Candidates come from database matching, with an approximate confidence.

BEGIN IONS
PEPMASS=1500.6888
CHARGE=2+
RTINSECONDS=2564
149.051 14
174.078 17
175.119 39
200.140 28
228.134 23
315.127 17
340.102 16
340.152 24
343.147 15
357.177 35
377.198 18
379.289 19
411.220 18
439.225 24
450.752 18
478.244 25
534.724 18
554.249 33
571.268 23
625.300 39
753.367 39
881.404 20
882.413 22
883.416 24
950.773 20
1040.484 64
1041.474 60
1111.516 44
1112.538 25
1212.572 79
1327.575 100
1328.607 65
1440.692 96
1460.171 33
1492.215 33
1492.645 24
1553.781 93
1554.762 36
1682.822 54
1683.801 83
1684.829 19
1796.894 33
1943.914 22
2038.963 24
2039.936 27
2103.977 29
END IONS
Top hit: QVEVDAQQC(cam)M(ox)LEILDTAGTEQFTAMR
Estimated confidence: 0.99
Calculated monoisotopic mass: 2999.3675 Da | Precursor error: -1.5 ppm | Share of listed intensity explained: 57% | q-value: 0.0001 | Residues the ladder does not order: Q1-V2, V4-D5, A6-L11, G18-T19, Q21-F22, A24-M25
Peak annotations: 175.119 [y1]; 377.198 [y3]; 478.244 [y4]; 753.367 [y6]; 882.413 [y7]; 1040.484 [y9]; 1111.516 [y10]; 1212.572 [y11]; 1327.575 [y12]; 1440.692 [y13]; 1553.781 [y14]; 1682.822 [y15]; 228.134 [b2]; 357.177 [b3]; 571.268 [b5]; 2038.963 [y18-64]; 340.152 [b3-17]; 439.225 [b4-17]; 554.249 [b5-17]; 881.404 [b8-17]; 200.140 [a2]; 883.416 [y7 iso1]

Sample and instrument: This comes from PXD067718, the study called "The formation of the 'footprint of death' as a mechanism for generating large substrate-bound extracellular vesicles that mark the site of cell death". Sampled organism(s): Homo sapiens. Experimental condition: strain: A431; treatment: BH3-mimetic cocktail (ABT-737 plus S63845); dose: 2.5 µM ABT-737, 0.5 µM S63845. Protein cleavage by trypsin. Which instrument and fragmentation? Orbitrap Eclipse and HCD.